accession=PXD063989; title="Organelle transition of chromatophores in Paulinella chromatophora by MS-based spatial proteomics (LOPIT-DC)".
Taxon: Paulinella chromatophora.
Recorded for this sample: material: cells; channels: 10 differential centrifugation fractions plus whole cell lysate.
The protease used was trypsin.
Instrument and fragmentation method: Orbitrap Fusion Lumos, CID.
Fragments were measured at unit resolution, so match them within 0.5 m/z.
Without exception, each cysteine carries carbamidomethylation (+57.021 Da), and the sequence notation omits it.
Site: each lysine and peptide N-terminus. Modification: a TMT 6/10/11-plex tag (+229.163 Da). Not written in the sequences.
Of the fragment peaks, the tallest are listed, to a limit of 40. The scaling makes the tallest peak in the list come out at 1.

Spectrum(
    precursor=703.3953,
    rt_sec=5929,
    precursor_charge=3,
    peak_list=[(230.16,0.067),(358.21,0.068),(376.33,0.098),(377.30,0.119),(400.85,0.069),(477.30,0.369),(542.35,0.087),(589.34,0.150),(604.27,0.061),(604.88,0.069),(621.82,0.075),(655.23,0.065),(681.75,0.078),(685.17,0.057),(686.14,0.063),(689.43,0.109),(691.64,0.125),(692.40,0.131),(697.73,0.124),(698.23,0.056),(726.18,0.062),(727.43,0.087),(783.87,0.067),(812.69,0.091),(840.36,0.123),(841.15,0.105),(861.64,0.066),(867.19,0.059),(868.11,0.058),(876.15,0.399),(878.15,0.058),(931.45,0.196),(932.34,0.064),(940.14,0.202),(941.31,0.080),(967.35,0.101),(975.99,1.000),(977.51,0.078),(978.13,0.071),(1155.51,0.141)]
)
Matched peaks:
y_14++ 876.15
b_7++ 477.30
y_8 or b_9 1155.51
y_10++ 691.64
precursor-H2O+++ 697.73
b_6 or y_13++ 840.36
b_11++ 689.43
y_1 376.33
y_11++ 727.43
b_3 542.35
b_10-H2O++ 604.88
y_12++ 783.87
b_4 655.23
Sequence: QAILANLSDAEQNLK plus a sodium ion in place of a proton (+21.982 Da), site not determined
Assignment confidence: 90%
Protein match: ATP synthase subunit b, organellar chromatophore (atpF, B1X3Y4) | Residues: 53-67